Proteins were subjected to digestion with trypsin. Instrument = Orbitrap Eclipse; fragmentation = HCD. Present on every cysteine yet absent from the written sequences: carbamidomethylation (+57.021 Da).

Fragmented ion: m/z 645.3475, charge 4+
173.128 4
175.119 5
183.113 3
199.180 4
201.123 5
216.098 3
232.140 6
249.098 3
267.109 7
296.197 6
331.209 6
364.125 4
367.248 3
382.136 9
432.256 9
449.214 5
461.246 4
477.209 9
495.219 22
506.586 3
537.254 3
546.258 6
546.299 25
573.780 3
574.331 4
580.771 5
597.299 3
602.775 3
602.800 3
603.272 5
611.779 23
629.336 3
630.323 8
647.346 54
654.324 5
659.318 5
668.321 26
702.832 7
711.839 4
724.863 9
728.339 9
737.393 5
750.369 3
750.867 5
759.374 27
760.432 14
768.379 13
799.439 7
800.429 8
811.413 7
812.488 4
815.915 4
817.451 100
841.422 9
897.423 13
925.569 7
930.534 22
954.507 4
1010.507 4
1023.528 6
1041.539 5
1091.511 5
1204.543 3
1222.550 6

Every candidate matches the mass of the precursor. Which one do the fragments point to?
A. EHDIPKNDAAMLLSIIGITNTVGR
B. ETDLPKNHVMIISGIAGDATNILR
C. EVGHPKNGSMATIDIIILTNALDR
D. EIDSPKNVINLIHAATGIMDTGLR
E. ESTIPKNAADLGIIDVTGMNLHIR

Choice A (EHDIPKNDAAMLLSIIGITNTVGR).

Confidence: near certain, 99%
Peak annotations: y1 at 175.119 | y2 at 232.140 | y3 at 331.209 | y4 at 432.256 | y5 at 546.299 | y6 at 647.346 | y7 at 760.432 | y8 at 817.451 | y9 at 930.534 | b2 at 267.109 | b3 at 382.136 | b4 at 495.219 | b10 at 1091.511 | b10++ at 546.258 | b11 at 1222.550 | b11++ at 611.779 | b12++ at 668.321 | b13++ at 724.863 | b14++ at 768.379 | y6-H2O at 629.336 | y6-NH3 at 630.323 | y8-H2O at 799.439 | y8-NH3 at 800.429 | b2-H2O at 249.098 | b3-H2O at 364.125 | b4-H2O at 477.209 | b10-H2O++ at 537.254 | b11-H2O at 1204.543 | b11-H2O++ at 602.775 | b11-NH3++ at 603.272 | b12-H2O++ at 659.318 | b14-H2O++ at 759.374 | b15-H2O++ at 815.915 | internal LS-CO at 173.128 | internal LS-H2O at 183.113 | internal LS at 201.123 | internal TN at 216.098 | internal PKNDAA at 597.299
Apparently also in the isolation window: KITLAVDALICYLQASR (3+, m/z 645.70): y4 at 461.246 | y5 at 574.331 | y6 at 737.393 | b8 at 812.488 | y7 at 897.423 | b9 at 925.569 | y8 at 1010.507